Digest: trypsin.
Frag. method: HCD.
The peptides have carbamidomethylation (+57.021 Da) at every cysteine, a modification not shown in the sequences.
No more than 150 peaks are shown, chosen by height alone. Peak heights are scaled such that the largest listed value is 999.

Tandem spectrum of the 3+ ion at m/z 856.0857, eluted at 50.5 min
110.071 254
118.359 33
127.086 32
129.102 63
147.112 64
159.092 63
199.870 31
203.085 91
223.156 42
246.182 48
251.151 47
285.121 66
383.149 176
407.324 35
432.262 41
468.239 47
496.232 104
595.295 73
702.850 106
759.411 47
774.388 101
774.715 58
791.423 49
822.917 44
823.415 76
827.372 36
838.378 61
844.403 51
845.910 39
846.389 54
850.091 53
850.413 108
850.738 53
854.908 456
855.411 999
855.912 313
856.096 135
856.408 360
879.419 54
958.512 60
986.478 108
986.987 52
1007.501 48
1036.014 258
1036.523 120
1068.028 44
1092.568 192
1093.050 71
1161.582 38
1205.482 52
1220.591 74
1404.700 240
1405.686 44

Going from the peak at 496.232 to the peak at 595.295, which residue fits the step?
The residue mass of valine (V) is 99.068, which matches the gap of 99.063.

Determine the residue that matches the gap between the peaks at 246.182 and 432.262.
The peaks are 186.080 apart, matching tryptophan (W) with residue mass 186.079.

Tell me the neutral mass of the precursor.
The m/z less the proton mass (1.00728), all multiplied by 3, is 2565.235 Da.

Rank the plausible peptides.
1. MNHIVTLSEHPSFDQAAGQAWVK (confident)

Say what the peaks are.
110.071 = imm H; 129.102 = y1-H2O; 147.112 = y1; 159.092 = imm W; 223.156 = int HI-CO; 246.182 = y2; 251.151 = int HI; 383.149 = b3; 432.262 = y3; 468.239 = a4; 496.232 = b4; 595.295 = b5; 702.850 = y13^2+; 759.411 = y7; 774.388 = y21^3+; 791.423 = b7-H2O; 827.372 = y15-NH3^2+; 850.091 = parent-H2O^3+; 850.413 = parent-NH3^3+; 879.419 = y16^2+; 958.512 = y9; 986.478 = y18^2+; 986.987 = y18^2+ isotope; 1007.501 = b9-H2O; 1036.014 = y19^2+; 1036.523 = y19^2+ isotope; 1092.568 = y20^2+; 1220.591 = y11; 1404.700 = y13